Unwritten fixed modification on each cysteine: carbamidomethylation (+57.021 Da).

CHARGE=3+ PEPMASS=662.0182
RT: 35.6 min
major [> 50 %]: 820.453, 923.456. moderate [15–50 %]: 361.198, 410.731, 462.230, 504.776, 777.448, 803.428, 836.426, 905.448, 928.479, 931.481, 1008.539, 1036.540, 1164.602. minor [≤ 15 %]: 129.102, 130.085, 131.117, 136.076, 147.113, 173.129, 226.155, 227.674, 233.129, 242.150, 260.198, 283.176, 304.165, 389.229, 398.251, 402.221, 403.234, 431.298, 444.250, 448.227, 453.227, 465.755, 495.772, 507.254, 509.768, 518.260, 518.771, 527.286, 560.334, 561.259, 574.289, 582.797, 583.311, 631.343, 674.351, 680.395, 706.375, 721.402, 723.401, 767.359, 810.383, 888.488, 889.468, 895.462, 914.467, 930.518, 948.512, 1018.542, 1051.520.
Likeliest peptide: IQRPPEDSIQPYEK(carb)IK
Assignment confidence: 0.90
Not ruled out: none in contention
Bonds covered: 12 of 15; Organism: Homo sapiens; Neutral mass: 1983.033 Da
Labelled peaks: y(1)-18 at 129.10 | y(1)-17 at 130.09 | imm. Y at 136.08 | y(1) at 147.11 | b(2) at 242.15 | y(2) at 260.20 | b(6)^2+ at 361.20 | b(3) at 398.25 | y(6)-17^2+ at 402.22 | y(6)^2+ at 410.73 | y(3) at 431.30 | b(8)-18^2+ at 453.23 | b(8)^2+ at 462.23 | y(7)-18^2+ at 465.76 | b(9)-18^2+ at 509.77 | b(9)^2+ at 518.77 | y(4) at 560.33 | b(10)-17^2+ at 574.29 | b(10)^2+ at 582.80 | PYEK(carb)I internal at 674.35 | y(5)-17 at 706.38 | b(6) at 721.40 | y(5) at 723.40 | y(6)-17 at 803.43 | y(6) at 820.45 | b(7) at 836.43 | a(8) at 895.46 | b(8)-18 at 905.45 | b(8) at 923.46 | y(7)-18 at 930.52 | y(7)-17 at 931.48 | y(7) at 948.51 | a(9) at 1008.54 | b(9)-18 at 1018.54 | b(9) at 1036.54 | b(10) at 1164.60

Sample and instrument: Organism of origin: Homo sapiens. Conditions of this sample: material: colon biopsy tissue; clinical group: severe ulcerative colitis; treatment: none (no infliximab history). The proteins underwent trypsin digestion. Instrument: Orbitrap Exploris 480, HCD.